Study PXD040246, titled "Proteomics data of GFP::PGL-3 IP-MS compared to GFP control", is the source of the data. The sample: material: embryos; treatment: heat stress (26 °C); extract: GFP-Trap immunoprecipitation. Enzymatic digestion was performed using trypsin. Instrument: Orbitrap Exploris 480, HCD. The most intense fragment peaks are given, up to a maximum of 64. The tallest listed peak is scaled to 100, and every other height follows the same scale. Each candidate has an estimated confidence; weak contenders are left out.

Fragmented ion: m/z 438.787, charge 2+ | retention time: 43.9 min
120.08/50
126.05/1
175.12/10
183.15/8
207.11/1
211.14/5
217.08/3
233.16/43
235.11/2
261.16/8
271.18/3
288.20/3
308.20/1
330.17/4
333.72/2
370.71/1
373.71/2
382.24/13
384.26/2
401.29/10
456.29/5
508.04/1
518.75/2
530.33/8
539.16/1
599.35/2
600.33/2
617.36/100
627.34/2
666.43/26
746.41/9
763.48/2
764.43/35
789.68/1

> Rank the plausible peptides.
{"LPPLPALR": 0.99}

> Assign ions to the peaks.
175.12 [y1]; 288.20 [y2]; 456.29 [y4]; 666.43 [y6]; 333.72 [y6 2+]; 763.48 [y7]; 382.24 [y7 2+]; 211.14 [b2]; 308.20 [b3]; 271.18 [y2-NH3]; 183.15 [a2]